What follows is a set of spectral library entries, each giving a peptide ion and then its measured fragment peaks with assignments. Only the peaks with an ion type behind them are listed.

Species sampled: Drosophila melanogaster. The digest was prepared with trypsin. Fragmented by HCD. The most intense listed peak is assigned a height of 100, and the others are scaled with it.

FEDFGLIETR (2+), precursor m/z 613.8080
102.0558 → 11 <immonium E>
120.0815 → 100 <immonium F>
175.1195 → 22 <y1>
249.1246 → 26 <a2>
276.1686 → 6 <y2>
277.1189 → 14 <b2>
392.1469 → 10 <b3>
405.2106 → 7 <y3>
518.2987 → 6 <y4>
631.3785 → 7 <y5>
688.4033 → 26 <y6>
835.4684 → 16 <y7>
950.4937 → 29 <y8>
Estimated confidence: confident, 99%

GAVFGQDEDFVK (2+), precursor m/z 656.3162
101.0718 → 22 <a2>
102.0556 → 10 <immonium E>
120.0814 → 97 <immonium F>
129.0664 → 12 <b2>
129.1029 → 39 <y1-H2O>
130.0867 → 14 <y1-NH3>
143.1183 → 6 <internal AV-CO>
147.1133 → 37 <y1>
171.1131 → 8 <internal AV>
200.1400 → 14 <a3>
205.0981 → 10 <internal FG>
219.1501 → 41 <internal VF-CO>
228.1351 → 65 <b3>
246.1818 → 14 <y2>
247.1451 → 30 <internal VF>
333.1570 → 10 <internal FGQ>
360.1049 → 6 <internal DED>
393.2513 → 12 <y3>
508.2782 → 9 <y4>
637.3197 → 15 <y5>
752.3516 → 27 <y6>
863.3850 → 8 <y7-NH3>
880.4066 → 18 <y7>
920.4108 → 6 <y8-NH3>
937.4290 → 100 <y8>
1084.4989 → 68 <y9>
Estimated confidence: confident, 99%

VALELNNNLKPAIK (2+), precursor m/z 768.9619
129.1030 → 57 <y1-H2O>
130.0870 → 16 <y1-NH3>
147.1134 → 38 <y1>
171.1132 → 59 <b2>
260.1980 → 21 <y2>
282.1828 → 14 <internal PAI>
284.1979 → 41 <b3>
385.2455 → 14 <a4>
413.2408 → 28 <b4>
428.2886 → 100 <y4>
556.3838 → 17 <y5>
897.5560 → 15 <y8>
1011.5980 → 54 <y9>
1124.6814 → 32 <y10>
1253.7297 → 23 <y11>
Estimated confidence: confident, 99%